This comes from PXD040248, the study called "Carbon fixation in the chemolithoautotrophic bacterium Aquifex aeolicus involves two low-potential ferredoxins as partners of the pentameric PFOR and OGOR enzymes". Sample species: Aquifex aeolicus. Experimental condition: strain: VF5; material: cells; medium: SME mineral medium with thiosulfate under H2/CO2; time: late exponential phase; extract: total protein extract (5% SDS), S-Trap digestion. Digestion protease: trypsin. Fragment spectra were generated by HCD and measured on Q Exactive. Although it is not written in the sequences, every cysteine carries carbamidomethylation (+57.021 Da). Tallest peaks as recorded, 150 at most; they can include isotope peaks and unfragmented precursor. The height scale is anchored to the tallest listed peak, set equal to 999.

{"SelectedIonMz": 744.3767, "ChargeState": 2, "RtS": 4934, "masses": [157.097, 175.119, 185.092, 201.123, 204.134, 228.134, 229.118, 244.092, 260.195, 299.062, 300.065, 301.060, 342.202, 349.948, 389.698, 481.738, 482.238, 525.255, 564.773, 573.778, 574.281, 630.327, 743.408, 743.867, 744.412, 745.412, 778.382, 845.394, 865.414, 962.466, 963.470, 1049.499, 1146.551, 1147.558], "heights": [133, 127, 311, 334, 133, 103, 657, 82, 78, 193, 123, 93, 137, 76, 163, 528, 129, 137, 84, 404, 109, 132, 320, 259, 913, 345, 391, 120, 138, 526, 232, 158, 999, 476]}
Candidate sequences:
* EVIPSPSPYTNAGR (confidence 0.99)
Chemical formula: C65H102N18O22
Error: -1.9 ppm
Cleavages seen: 7 of 13
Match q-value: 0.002
Species: Aquifex aeolicus
Neutral mass: 1486.739 Da
Termini: one end was not made by the enzyme
Residues the ladder does not order: E1-V2, P8-G13
Peaks accounted for:
175.119: y1
778.382: y7
389.698: y7^2+
865.414: y8
962.466: y9
481.738: y9^2+
1049.499: y10
525.255: y10^2+
1146.551: y11
573.778: y11^2+
630.327: y12^2+
229.118: b2
342.202: b3
564.773: y11-18^2+
201.123: a2
157.097: int(PS-28)
185.092: int(PS)
482.238: y9^2+ 13C
574.281: y11^2+ 13C
963.470: y9 13C
1147.558: y11 13C